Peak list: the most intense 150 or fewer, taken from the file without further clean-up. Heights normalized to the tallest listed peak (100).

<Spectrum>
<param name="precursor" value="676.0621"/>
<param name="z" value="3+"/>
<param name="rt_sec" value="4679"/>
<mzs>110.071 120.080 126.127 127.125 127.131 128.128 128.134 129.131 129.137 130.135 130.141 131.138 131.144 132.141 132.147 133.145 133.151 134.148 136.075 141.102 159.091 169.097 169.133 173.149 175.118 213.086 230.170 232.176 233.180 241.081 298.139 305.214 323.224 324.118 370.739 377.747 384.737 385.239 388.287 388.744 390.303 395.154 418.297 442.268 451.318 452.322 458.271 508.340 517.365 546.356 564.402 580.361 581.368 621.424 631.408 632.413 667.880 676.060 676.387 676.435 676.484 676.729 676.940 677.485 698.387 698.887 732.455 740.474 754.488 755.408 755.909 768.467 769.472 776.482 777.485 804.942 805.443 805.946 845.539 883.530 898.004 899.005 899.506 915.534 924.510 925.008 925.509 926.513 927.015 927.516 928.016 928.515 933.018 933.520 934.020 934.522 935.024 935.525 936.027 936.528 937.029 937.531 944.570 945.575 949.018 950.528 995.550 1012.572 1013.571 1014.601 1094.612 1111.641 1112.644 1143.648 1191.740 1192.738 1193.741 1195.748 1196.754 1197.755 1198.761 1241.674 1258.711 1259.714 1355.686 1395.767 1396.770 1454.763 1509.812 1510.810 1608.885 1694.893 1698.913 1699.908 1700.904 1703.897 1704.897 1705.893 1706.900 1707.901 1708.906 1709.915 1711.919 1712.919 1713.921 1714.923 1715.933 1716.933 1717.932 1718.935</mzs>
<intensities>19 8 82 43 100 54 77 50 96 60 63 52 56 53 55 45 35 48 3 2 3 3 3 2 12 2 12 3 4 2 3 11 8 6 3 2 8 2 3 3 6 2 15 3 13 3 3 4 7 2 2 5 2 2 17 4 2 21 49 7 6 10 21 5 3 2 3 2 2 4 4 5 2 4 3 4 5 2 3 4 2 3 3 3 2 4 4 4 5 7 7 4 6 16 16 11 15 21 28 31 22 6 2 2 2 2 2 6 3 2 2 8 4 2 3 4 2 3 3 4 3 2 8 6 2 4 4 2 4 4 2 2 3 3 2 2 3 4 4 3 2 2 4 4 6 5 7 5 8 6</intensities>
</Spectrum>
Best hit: [TMTpro]-LVNHFVEEFK[TMTpro]R
Match confidence: near certain, 99%
PTMs: a TMTpro tag on the N-terminus and a TMTpro tag on K10; Calculated monoisotopic mass: 2025.1657 Da; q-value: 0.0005; Protein: Heat shock 70 kDa protein 1A (HSPA1A, P0DMV8); Location: 237-247; Protein's organism: Homo sapiens; Measured neutral mass: 2025.164 Da; Order taken from the database: F9-K10
Peaks accounted for: imm(H) 110.07, imm(F) 120.08, tag reporter 126.13, tag reporter 127.13, tag reporter 127.13, tag reporter 128.13, tag reporter 128.13, tag reporter 129.13, tag reporter 129.14, tag reporter 130.14, tag reporter 130.14, tag reporter 131.14, tag reporter 131.14, tag reporter 132.14, tag reporter 132.15, tag reporter 133.15, tag reporter 133.15, tag reporter 134.15, y(1) 175.12, whole tag 305.21, y(3)++ 377.75, b(4)++ 384.74, b(4)++ isotope 385.24, a(1) 390.30, b(1) 418.30, y(4)++ 442.27, b(5)++ 458.27, b(2) 517.37, b(3) 631.41, b(3) isotope 632.41, parent+++ 676.06, y(8)++ 698.39, y(8)++ isotope 698.89, a(4) 740.47, y(3) 754.49, y(9)++ 755.41, y(9)++ isotope 755.91, b(4) 768.47, b(4) isotope 769.47, y(10)++ 804.94, y(10)++ isotope 805.44, y(10)++ 2nd isotope 805.95, y(4) 883.53, b(5) 915.53, y(5)-NH3 995.55, y(5) 1012.57, y(5) isotope 1013.57, b(6) 1014.60, y(6)-NH3 1094.61, y(6) 1111.64, y(6) isotope 1112.64, b(7) 1143.65, y(7)-NH3 1241.67, y(7) 1258.71, y(7) isotope 1259.71, y(8) 1395.77, y(8) isotope 1396.77, y(9) 1509.81, y(9) isotope 1510.81, y(10) 1608.89

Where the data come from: The sample material stems from Homo sapiens. The proteins underwent trypsin digestion. How were the spectra acquired? On Orbitrap Exploris 480, using HCD.